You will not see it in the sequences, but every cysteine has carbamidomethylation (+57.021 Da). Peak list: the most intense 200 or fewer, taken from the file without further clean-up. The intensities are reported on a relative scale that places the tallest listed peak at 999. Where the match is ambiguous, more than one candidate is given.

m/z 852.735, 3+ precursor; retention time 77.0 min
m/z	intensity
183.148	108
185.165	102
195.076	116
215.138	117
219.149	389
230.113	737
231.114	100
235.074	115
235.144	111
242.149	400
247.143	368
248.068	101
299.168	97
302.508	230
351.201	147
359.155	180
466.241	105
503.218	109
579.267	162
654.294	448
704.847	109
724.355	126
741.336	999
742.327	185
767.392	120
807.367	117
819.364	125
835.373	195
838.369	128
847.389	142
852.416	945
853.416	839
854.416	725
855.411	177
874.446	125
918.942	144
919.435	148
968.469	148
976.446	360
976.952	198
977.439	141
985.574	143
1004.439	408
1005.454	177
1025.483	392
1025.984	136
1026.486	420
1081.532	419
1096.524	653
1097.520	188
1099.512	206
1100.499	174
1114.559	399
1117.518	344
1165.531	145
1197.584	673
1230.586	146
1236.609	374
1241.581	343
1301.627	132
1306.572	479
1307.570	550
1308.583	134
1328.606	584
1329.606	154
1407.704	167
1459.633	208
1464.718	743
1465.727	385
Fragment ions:
- 819.36: y(6)
- 1004.44: y(8) +NA
- 1117.52: y(9) +L
- 1230.59: y(10) +L
- 1301.63: y(11) +A
- 918.94: y(16) 2+
- 976.45: y(17) 2+ +D
- 1099.51: y(19) 2+ +FV
- 230.11: b(2) +TQ
- 359.16: b(3) +E
- 807.37: b(7)
- 1100.50: y(9)-NH3
- 299.17: int LNA
- 231.11: b(2) 13C
- 919.44: y(16) 2+ 13C
- 976.95: y(17) 2+ 13C
Leading candidate: TQEFVDSSVDFALLNACHTM(ox)VR
Estimated probability: 0.90
Other possibilities: nothing close
Modifications: oxidation on M20
Elemental formula: C109H170N30O37S2
Theoretical neutral mass: 2555.1785 Da
Cleavages seen: 10 of 21
Source protein: Golgi apparatus protein 1 (A0A7M7H793)
Position in protein: 832-853
Precursor neutral mass: 2555.183 Da
Probably co-isolated: VFMSCNLISGMYQR, 2+, precursor 853.40. Ions: b(2) 247.14, y(3) 466.24, y(6) 741.34, y(7) 854.42, y(11) 1328.61

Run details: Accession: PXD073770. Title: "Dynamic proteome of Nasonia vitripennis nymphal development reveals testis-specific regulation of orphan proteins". This sample is of Nasonia vitripennis origin. Peptides were produced with trypsin as the protease. Acquired on Q Exactive HF.